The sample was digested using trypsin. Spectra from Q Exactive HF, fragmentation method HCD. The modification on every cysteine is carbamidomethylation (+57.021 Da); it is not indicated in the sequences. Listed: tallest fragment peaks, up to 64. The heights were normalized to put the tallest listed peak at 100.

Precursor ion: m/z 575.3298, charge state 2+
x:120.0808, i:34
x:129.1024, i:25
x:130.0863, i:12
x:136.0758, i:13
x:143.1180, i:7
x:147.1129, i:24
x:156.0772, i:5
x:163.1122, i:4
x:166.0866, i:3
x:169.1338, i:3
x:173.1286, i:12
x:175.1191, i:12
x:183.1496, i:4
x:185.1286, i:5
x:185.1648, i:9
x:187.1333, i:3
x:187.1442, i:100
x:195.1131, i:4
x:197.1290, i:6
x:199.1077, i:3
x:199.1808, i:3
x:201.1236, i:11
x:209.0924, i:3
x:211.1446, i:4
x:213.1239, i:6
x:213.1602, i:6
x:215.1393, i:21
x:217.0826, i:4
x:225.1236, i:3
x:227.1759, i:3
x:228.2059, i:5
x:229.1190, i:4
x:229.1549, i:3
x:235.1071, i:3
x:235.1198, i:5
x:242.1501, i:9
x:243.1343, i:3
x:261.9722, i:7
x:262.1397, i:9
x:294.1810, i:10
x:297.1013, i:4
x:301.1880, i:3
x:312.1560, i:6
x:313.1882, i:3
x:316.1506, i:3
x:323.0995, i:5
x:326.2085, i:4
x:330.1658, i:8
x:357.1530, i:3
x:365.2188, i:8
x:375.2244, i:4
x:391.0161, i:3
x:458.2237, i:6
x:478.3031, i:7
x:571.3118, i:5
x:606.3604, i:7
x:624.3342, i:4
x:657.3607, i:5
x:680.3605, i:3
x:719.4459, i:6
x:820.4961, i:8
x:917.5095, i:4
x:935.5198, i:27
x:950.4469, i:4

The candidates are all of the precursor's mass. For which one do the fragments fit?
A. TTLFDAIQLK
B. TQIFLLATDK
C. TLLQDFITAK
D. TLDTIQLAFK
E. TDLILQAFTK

It is D, TLDTIQLAFK.

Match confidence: 99%
Explained peaks: a(2) 187.1442; F immonium 120.0808; y(8) 935.5198; y(1)-H2O 129.1024; y(1) 147.1129; b(2) 215.1393; y(1)-NH3 130.0863; int. LD-CO 201.1236; y(2) 294.1810; int. IQ 242.1501; y(3) 365.2188; b(3) 330.1658; y(7) 820.4961; y(5) 606.3604; y(4) 478.3031; int. DTIQ 458.2237; b(3)-H2O 312.1560; b(2)-H2O 197.1290; y(6) 719.4459; int. LA 185.1286; int. LD 229.1190; y(8)-H2O 917.5095; int. DT 217.0826; int. QLA 313.1882